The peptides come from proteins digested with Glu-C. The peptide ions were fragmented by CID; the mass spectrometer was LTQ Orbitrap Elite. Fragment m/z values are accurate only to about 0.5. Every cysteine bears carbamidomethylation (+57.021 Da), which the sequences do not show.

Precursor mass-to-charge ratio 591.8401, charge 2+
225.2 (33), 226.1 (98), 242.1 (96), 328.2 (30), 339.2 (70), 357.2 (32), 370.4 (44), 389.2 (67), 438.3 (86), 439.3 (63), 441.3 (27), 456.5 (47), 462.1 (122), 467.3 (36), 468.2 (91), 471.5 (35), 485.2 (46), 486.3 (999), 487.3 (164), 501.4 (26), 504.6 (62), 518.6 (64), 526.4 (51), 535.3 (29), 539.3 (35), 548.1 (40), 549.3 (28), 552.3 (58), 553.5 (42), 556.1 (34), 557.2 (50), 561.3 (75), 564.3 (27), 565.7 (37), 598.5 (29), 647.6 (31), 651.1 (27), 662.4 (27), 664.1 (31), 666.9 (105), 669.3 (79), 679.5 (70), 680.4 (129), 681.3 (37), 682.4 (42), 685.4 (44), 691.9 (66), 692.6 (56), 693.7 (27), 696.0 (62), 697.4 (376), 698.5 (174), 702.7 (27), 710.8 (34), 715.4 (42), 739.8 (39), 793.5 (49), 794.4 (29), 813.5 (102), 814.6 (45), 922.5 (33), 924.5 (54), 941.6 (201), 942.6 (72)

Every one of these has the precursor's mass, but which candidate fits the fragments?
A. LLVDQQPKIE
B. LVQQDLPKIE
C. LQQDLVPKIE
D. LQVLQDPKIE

Answer: C
Matched b and y ions by option: 9 for A, 9 for B, 15 for C and 11 for D.

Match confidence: 99%
Annotated peaks: b2-NH3 = 225.2; b2 = 242.1; b3 = 370.4; y3 = 389.2; b4-H2O = 467.3; b4-NH3 = 468.2; b4 = 485.2; y4 = 486.3; y4 iso1 = 487.3; b5 = 598.5; b6-NH3 = 680.4; b6-NH3 iso1 = 681.3; b6 = 697.4; y6 = 698.5; y7 = 813.5; y7 iso1 = 814.6; b8 = 922.5; y8-NH3 = 924.5; y8 = 941.6; y8 iso1 = 942.6